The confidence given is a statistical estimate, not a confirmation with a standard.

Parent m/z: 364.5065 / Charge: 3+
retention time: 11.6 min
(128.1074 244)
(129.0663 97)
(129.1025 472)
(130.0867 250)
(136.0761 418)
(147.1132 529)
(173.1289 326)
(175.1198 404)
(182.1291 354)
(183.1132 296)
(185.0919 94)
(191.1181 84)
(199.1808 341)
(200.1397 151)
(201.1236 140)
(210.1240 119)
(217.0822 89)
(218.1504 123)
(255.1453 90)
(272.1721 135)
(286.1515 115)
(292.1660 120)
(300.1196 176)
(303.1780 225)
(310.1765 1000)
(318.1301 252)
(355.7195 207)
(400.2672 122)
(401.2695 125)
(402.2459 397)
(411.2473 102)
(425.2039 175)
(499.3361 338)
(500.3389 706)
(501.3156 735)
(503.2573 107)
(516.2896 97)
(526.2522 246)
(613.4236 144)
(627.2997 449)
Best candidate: QC[+57.0215]GATYHVR
Match confidence: probable, 90%
Could also be: none in contention
Theoretical neutral mass: 1090.4978 Da
Explained intensity: 9%
Bonds covered: 2 of 8
Order not fixed by the main ion series: Q1-Y6, H7-V8
Fragment ions: imm Y (136.0761), y_1 (175.1198), y_3 (411.2473)

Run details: Material from Moorella thermoacetica ATCC 39073 was analysed. Peptides were generated by digestion with trypsin. Fragmentation: HCD; instrument: Orbitrap Fusion Lumos.